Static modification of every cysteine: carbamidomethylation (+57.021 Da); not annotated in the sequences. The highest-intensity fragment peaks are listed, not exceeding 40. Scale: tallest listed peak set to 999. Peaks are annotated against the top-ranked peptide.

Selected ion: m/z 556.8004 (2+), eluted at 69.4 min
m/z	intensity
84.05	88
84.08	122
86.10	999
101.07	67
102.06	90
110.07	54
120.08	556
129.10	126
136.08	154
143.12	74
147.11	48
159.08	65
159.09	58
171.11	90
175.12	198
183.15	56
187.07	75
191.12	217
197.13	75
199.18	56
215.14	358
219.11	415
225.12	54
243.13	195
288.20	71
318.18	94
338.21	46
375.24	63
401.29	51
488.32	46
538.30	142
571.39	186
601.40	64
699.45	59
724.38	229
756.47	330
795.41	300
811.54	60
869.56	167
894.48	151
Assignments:
- 175.12: y(1) +R
- 288.20: y(2) +L
- 375.24: y(3) +S
- 538.30: y(4) +Y
- 724.38: y(5) +W
- 795.41: y(6) +A
- 894.48: y(7) +V
- 219.11: b(2) +FA
- 318.18: b(3) +V
- 191.12: a(2)
- 143.12: int AV-28
- 171.11: int AV
- 86.10: imm(L/I)
- 120.08: imm(F)
- 136.08: imm(Y)
- 159.09: imm(W)
ID: FAVAWYSLR
ID confidence: 99%
Alternatives: none found
Mods: none; Chemical formula: C55H77N13O12; Theoretical neutral mass: 1111.5815 Da; Cleavages seen: 7 of 8; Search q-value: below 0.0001
Probably mixed in: ELLGQGLLLR (2+, m/z 556.35): b(2) 243.13, y(3) 401.29, y(5) 571.39, y(6) 699.45, y(7) 756.47, y(8) 869.56

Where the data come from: The study's record names Homo sapiens and Mus musculus. The proteins underwent trypsin digestion. The spectra come from Q Exactive, and fragmentation was by HCD.